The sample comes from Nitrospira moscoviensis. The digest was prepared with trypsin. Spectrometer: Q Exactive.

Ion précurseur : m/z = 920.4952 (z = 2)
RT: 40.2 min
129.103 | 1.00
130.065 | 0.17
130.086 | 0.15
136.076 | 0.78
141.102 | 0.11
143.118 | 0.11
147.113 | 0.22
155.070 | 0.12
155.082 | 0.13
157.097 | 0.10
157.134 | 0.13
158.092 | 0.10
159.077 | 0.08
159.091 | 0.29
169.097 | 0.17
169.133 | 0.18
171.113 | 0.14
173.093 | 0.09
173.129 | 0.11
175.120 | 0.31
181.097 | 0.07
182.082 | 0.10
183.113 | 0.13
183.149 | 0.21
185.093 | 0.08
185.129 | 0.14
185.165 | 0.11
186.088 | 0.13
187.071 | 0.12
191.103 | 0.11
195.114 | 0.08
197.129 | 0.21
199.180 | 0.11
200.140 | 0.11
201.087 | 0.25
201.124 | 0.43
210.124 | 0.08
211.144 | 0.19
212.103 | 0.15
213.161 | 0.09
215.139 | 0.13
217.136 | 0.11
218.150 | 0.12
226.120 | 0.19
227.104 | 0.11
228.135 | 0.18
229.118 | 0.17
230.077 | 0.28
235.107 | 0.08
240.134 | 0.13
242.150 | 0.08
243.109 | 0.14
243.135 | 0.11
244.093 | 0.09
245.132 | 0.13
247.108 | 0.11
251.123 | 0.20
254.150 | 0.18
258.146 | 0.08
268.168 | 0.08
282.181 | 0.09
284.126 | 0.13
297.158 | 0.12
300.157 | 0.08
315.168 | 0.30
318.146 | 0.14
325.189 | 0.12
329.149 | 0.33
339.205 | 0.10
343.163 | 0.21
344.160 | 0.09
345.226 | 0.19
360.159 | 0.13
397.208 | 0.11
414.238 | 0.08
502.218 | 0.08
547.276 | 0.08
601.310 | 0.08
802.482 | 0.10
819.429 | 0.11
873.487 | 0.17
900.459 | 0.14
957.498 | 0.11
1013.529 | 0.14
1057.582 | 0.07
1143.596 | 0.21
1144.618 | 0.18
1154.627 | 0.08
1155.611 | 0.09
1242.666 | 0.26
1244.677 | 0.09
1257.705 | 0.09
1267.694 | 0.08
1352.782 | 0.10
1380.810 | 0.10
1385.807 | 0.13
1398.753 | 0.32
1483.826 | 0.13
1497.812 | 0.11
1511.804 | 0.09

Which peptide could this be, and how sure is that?
GGDIVGVVSVRDLLMFY
Match confidence: confident

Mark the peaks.
136.076 immonium Y, 329.149 y2, 1398.753 y12, 315.168 a4, 230.077 b3, 1242.666 y10, 343.163 b4, 1143.596 y9, 957.498 y7, 1497.812 y13, 182.082 y1, 1380.810 b14, 1511.804 b15, 1267.694 b13, 1154.627 b12

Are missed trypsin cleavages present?
1: after R11.

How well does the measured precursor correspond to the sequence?
The calculated m/z equals 920.4873; accordingly, the error equals +8.6 ppm.

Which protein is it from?
CBS domain-containing protein (NITMOv2_1735, A0A0K2GB32), residues 107 to 123.

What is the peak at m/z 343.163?
The ion observed at m/z 343.163 is b4. It represents the first 4 residues (GGDI), charge 1+.